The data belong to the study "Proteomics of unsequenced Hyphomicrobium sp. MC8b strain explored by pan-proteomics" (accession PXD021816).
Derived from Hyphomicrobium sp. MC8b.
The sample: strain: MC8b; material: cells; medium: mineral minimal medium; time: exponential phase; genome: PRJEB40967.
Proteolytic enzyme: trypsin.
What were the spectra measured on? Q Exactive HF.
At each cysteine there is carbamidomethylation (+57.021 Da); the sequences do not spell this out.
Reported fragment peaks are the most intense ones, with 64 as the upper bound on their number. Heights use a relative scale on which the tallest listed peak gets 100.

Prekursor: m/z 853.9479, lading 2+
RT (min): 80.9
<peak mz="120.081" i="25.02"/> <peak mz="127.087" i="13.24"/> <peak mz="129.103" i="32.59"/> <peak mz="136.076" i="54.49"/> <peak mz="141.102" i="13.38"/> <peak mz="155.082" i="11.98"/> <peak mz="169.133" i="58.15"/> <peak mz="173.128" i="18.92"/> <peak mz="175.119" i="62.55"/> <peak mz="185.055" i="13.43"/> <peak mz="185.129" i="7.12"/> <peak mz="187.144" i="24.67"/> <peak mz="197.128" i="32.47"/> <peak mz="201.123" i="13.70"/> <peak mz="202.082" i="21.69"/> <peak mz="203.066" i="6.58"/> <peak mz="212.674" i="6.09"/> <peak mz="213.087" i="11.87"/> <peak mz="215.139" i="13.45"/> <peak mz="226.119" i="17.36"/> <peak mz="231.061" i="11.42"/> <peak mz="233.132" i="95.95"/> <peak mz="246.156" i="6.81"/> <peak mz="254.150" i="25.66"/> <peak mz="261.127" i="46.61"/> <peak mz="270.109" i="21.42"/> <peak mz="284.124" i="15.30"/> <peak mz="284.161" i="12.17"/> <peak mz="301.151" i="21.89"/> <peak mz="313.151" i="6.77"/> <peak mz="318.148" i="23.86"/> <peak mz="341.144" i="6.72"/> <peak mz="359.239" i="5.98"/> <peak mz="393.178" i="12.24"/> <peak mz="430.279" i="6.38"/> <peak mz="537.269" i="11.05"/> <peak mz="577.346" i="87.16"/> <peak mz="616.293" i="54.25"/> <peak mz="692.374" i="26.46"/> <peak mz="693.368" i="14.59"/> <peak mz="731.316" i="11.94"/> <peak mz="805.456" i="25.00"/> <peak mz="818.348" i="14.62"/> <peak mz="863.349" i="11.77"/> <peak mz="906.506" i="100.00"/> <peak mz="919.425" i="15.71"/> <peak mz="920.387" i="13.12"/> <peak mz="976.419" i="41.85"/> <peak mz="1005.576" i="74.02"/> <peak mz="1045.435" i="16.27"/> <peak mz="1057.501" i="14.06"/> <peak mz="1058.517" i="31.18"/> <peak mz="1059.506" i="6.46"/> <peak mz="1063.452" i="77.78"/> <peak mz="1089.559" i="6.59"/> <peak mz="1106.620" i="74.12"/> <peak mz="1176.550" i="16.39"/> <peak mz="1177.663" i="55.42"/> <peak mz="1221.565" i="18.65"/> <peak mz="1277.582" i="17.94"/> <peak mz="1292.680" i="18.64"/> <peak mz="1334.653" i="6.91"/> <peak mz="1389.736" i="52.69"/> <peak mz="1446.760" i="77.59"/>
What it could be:
1) M[Oxidation]IGPDATVTLDFALAR, 90%
Chemical formula: C75H123N19O24S
Theoretical neutral mass: 1705.8709 Da
Mass error: +6.1 ppm
Matched intensity: 62%
Bonds covered: 14 of 15
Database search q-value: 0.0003
Peak identities: imm(F) = 120.08; internal-GP-CO = 127.09; internal-GP = 155.08; internal-TV-CO = 173.13; y1+ = 175.12; internal-AL = 185.13; internal-TL-CO = 187.14; b2-CH4SO+ = 197.13; internal-TV = 201.12; internal-PD = 213.09; internal-TL = 215.14; a2+ = 233.13; y2+ = 246.16; b3-CH4SO+ = 254.15; b2+ = 261.13; internal-GPD = 270.11; internal-PDA = 284.12; b3+ = 318.15; internal-GPDA = 341.14; y3+ = 359.24; y4+ = 430.28; b6-CH4SO+ = 537.27; y5+ = 577.35; y6+ = 692.37; y7+ = 805.46; y8+ = 906.51; y9+ = 1005.58; y10+ = 1106.62; y11+ = 1177.66; y12+ = 1292.68; y13+ = 1389.74; y14+ = 1446.76